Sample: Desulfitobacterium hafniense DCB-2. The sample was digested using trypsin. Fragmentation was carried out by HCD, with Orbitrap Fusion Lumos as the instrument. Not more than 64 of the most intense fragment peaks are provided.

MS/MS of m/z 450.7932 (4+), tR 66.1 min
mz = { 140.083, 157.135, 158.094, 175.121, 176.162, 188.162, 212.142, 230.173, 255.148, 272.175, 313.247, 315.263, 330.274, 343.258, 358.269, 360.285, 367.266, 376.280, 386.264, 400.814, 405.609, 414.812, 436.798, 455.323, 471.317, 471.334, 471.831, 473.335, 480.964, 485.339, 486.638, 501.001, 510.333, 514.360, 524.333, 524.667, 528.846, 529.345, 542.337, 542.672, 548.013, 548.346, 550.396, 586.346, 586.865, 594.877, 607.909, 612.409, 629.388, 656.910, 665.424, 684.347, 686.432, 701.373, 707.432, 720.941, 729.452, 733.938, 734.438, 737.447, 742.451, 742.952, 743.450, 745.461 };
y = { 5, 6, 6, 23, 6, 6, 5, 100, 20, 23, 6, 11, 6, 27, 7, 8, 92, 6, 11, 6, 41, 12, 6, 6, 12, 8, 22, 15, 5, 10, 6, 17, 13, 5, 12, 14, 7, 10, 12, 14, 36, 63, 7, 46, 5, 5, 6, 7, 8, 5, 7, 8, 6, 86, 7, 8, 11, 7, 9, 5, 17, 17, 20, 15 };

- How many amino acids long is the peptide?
  A total of 9 residues.

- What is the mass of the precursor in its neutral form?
  Multiplying (m/z − 1.00728) by 4 gives a neutral mass of 1799.144 Da.

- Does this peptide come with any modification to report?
  Yes. What should be reported: a TMT 6/10/11-plex tag on the N-terminus, a TMT 6/10/11-plex tag on K6 and a TMT 6/10/11-plex tag on K7.

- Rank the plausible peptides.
  (tmt)-LQDDIK(tmt)K(tmt)PR
Reliability: confident, 99%

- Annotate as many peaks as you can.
  175.121 is y1, 272.175 is y2, 550.396 is y5²⁺, 367.266 is y5³⁺, 607.909 is y6²⁺, 405.609 is y6³⁺, 665.424 is y7²⁺, 729.452 is y8²⁺, 486.638 is y8³⁺, 343.258 is b1, 471.317 is b2, 586.346 is b3, 701.373 is b4, 510.333 is b7³⁺, 158.094 is y1-NH3, 255.148 is y2-NH3, 612.409 is y3-NH3, 485.339 is y4-NH3²⁺, 656.910 is y7-NH3²⁺, 720.941 is y8-NH3²⁺, 684.347 is b4-NH3, 315.263 is a1, 455.323 is int K(tmt)P, 230.173 is tag ion

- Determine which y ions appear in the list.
  y1, y2, y5, y6, y7 and y8.

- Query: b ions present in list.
  b1, b2, b3, b4 and b7.

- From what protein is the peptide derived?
  Stage 0 sporulation protein A homolog (Dhaf_3481, B8FQ38), residues 72 to 80.